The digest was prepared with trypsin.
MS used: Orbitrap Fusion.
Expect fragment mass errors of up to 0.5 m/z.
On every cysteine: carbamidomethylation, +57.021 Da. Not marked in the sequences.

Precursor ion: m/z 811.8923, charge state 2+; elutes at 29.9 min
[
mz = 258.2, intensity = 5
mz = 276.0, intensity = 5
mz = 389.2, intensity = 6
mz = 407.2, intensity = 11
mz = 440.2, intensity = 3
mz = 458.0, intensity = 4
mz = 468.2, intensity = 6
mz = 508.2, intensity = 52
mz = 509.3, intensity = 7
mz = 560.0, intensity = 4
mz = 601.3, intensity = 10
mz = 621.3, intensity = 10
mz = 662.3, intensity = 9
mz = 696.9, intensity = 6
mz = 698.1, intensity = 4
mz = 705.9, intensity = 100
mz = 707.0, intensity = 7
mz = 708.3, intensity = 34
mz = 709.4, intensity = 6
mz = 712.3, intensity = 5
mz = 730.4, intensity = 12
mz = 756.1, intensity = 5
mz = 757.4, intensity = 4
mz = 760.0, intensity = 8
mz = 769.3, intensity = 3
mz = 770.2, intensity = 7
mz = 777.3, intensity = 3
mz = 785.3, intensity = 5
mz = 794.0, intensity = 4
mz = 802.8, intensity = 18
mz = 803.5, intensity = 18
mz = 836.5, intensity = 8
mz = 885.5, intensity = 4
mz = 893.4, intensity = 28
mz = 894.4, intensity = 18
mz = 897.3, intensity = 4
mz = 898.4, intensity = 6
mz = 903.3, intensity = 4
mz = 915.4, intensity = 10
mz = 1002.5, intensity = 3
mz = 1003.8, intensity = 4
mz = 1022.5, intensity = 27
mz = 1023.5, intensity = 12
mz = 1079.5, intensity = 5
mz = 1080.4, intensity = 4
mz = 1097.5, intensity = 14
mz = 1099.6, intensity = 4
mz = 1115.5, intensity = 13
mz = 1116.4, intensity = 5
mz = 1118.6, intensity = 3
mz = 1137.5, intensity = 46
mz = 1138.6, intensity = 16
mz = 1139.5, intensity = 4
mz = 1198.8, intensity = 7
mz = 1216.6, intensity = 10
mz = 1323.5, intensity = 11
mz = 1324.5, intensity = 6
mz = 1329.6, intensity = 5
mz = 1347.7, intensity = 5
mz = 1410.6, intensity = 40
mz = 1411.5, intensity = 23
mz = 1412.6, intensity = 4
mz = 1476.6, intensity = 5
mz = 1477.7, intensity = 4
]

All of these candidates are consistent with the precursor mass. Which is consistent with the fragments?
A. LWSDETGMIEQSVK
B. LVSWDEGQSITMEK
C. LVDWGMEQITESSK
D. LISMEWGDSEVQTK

B, LVSWDEGQSITMEK. Totals of matched b and y ions: 3 for A, 21 for B, 3 for C and 2 for D.

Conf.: 99%
Fragment annotation:
- y2, 276.0
- y3, 407.2
- y4, 508.2
- y5, 621.3
- y6, 708.3
- y7, 836.5
- y8, 893.4
- y9, 1022.5
- y10, 1137.5
- y11, 1323.5
- y11^2+, 662.3
- y12, 1410.6
- y12^2+, 705.9
- b5, 601.3
- b6, 730.4
- b8, 915.4
- b9, 1002.5
- b10, 1115.5
- b11, 1216.6
- b12, 1347.7
- b13, 1476.6
- y2-H2O, 258.2
- y3-H2O, 389.2
- b4-H2O, 468.2
- b6-H2O, 712.3
- b7-H2O, 769.3
- b8-H2O, 897.3
- b8-NH3, 898.4
- b10-H2O, 1097.5
- b12-H2O, 1329.6
- precursor-H2O^2+, 802.8
- y4 isotope, 509.3
- y6 isotope, 709.4
- y8 isotope, 894.4
- y9 isotope, 1023.5
- b10 isotope, 1116.4
- y10 isotope, 1138.6
- y11 isotope, 1324.5
- y12 isotope, 1411.5
- b13 isotope, 1477.7